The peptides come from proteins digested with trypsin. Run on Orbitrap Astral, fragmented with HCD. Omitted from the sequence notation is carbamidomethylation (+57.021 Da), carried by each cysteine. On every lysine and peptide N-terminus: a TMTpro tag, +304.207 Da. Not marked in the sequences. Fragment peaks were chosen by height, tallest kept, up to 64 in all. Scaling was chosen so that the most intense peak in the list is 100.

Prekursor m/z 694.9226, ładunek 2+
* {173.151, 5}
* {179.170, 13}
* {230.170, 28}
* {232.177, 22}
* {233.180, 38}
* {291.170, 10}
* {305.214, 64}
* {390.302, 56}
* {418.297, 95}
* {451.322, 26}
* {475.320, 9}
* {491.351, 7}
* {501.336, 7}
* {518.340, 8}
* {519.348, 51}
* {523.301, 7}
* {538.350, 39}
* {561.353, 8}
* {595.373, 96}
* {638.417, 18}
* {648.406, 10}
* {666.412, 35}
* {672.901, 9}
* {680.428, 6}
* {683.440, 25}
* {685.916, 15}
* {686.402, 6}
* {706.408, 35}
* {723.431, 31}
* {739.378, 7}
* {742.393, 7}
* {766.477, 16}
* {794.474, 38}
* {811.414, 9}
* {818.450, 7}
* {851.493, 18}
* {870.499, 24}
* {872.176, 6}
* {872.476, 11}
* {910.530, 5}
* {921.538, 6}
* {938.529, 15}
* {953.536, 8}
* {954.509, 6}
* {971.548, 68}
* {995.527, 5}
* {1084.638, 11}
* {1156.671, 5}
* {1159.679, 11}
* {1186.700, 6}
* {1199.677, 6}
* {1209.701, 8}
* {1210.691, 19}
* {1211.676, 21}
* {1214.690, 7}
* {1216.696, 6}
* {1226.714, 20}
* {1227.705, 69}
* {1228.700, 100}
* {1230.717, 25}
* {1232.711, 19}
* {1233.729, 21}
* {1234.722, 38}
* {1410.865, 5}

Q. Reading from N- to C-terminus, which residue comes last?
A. Lysine [K].

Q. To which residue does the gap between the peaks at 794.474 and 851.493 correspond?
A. The residue mass of glycine (G) is 57.021, which matches the gap of 57.019.

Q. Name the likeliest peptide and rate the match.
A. LTFQGSK (confidence 99%)

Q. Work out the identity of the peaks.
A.
- y1, 451.32
- y2, 538.35
- y3, 595.37
- y4, 723.43
- y5, 870.50
- y6, 971.55
- b1, 418.30
- b2, 519.35
- b3, 666.41
- b4, 794.47
- b5, 851.49
- b6, 938.53
- y4-NH3, 706.41
- y6-H2O, 953.54
- y6-NH3, 954.51
- b2-H2O, 501.34
- b3-H2O, 648.41
- a1, 390.30
- a2, 491.35
- a3, 638.42
- a4, 766.48
- a6, 910.53
- precursor-H2O(2+), 685.92
- precursor-NH3(2+), 686.40
- intact tag, 305.21

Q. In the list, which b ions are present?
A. b1, b2, b3, b4, b5 and b6.

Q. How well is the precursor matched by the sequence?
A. Calculation gives m/z 694.9233, hence an error of -1.0 ppm.

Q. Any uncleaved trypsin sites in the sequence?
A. Count: 0.